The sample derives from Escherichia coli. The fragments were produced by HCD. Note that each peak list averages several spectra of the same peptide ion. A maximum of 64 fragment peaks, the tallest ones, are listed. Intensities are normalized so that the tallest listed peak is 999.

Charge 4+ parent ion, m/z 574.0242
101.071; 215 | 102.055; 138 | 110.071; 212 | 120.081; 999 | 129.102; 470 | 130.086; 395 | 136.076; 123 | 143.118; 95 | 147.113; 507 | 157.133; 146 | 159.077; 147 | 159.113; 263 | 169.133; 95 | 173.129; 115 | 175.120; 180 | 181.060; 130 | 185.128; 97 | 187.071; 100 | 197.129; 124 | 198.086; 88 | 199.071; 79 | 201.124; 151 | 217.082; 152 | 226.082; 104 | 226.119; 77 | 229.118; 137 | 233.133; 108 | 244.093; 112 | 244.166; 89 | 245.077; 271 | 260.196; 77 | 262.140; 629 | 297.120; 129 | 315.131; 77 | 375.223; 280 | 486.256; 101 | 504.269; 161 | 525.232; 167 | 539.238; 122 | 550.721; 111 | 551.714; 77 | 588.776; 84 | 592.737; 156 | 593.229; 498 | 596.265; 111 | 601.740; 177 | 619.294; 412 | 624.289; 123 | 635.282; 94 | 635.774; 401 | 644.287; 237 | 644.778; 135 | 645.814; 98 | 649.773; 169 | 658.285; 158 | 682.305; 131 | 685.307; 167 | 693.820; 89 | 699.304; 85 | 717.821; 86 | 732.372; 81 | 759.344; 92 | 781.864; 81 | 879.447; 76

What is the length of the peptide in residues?
Residues: 20.

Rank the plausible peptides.
QDAIDAVEQHGIVFIDEIDK and a potassium ion in place of a proton (+37.956 Da), position not fixed by the fragments (confidence 0.99)

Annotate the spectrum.
147.113	y1
262.140	y2
375.223	y3
504.269	y4
619.294	y5
732.372	y6
879.447	y7
244.093	b2
315.131	b3
601.740	b11++
658.285	b12++
129.102	y1-H2O
130.086	y1-NH3
486.256	y4-H2O
781.864	y13-H2O++
226.082	b2-H2O
297.120	b3-H2O
525.232	b5-H2O
596.265	b6-H2O
592.737	b11-H2O++
593.229	b11-NH3++
649.773	b12-NH3++
699.304	b13-NH3++
101.071	a1
157.133	internal AI-CO
159.077	internal DA-CO
185.128	internal AI
187.071	internal DA
201.124	internal ID-CO
217.082	internal DE-CO
229.118	internal ID
245.077	internal DE
102.055	imm E
110.071	imm H
120.081	imm F

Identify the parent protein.
ATP-dependent protease ATPase subunit HslU (hslU, P0A6H5), residues 241 to 260.

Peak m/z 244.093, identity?
m/z 244.093 is b2: the first 2 residues (QD), charge 1+.